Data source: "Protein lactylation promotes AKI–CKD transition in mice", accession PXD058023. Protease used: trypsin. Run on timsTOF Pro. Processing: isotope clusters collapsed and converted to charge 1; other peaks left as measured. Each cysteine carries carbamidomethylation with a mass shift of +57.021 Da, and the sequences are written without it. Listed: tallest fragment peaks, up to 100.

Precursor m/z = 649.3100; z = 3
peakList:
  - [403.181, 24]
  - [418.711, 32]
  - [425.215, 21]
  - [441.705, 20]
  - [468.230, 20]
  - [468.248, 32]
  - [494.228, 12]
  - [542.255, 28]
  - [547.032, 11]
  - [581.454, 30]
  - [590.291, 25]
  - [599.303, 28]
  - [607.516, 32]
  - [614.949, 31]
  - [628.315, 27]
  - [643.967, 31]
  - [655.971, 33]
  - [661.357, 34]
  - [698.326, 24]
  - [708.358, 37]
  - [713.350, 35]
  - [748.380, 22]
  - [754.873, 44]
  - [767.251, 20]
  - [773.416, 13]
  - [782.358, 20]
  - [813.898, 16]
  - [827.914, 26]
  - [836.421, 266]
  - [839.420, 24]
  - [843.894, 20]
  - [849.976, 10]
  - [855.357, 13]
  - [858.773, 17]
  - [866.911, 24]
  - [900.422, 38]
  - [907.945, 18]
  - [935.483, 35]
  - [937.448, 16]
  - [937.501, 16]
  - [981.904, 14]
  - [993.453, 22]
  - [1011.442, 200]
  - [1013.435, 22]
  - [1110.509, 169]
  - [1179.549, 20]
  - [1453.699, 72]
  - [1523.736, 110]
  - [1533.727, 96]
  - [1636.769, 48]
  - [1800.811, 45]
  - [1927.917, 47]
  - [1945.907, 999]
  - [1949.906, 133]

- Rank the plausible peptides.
  GHSLSDGLDEVQK[+86.0368]AEM[+15.9949]K (0.90)

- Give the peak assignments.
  {"int SLSD": 403.181, "y6++": 418.711, "int HSLS": 425.215, "b9++": 441.705, "y7++": 468.248, "y4+": 494.228, "y9++": 590.291, "y5+": 708.358, "y6+": 836.421, "b16++": 900.422, "y7+": 935.483, "b10+": 1011.442, "b11+": 1110.509, "y9+": 1179.549, "b14+": 1523.736, "y13-H2O+": 1533.727}

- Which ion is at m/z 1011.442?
  Peak at m/z 1011.442, assigned b10+: the first 10 residues (GHSLSDGLDE), charge 1+.